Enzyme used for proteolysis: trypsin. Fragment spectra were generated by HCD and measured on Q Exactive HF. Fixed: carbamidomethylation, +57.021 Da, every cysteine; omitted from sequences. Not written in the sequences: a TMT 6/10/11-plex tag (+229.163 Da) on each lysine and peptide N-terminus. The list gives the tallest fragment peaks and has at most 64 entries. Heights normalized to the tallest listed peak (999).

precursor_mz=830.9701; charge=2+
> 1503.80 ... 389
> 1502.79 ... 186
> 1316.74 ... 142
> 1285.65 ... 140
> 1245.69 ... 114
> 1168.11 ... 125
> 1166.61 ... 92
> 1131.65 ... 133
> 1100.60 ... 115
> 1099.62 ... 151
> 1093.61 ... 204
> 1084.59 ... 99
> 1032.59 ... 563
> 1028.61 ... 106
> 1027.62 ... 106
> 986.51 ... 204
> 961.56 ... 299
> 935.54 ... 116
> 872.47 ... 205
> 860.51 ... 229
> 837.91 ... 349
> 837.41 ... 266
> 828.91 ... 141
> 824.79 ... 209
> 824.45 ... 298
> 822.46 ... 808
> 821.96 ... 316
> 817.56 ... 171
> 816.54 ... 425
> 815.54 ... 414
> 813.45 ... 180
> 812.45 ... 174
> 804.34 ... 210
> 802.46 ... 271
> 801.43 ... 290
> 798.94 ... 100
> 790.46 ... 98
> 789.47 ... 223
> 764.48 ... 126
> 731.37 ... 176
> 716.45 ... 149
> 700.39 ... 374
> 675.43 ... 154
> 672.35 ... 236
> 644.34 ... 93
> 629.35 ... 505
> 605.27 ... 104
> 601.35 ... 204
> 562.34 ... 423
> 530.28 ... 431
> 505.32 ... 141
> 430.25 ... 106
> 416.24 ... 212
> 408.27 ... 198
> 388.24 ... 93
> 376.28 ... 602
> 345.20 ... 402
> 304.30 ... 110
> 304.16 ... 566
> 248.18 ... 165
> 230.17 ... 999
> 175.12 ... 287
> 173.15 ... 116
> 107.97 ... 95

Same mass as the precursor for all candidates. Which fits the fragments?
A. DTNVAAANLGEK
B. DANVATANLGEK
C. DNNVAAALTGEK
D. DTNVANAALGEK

Pick B, DANVATANLGEK. Totals of matched b and y ions: 12 for A, 20 for B, 7 for C and 8 for D.

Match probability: 99%
Explained peaks: 230.17 -> tag ion, 345.20 -> b1, 376.28 -> y1, 388.24 -> a2, 416.24 -> b2, 505.32 -> y2, 530.28 -> b3, 562.34 -> y3, 601.35 -> a4, 629.35 -> b4, 675.43 -> y4, 700.39 -> b5, 789.47 -> y5, 801.43 -> b6, 821.96 -> precursor-H2O 2+, 822.46 -> precursor-NH3 2+, 860.51 -> y6, 872.47 -> b7, 961.56 -> y7, 986.51 -> b8, 1032.59 -> y8, 1131.65 -> y9, 1245.69 -> y10, 1285.65 -> b11, 1316.74 -> y11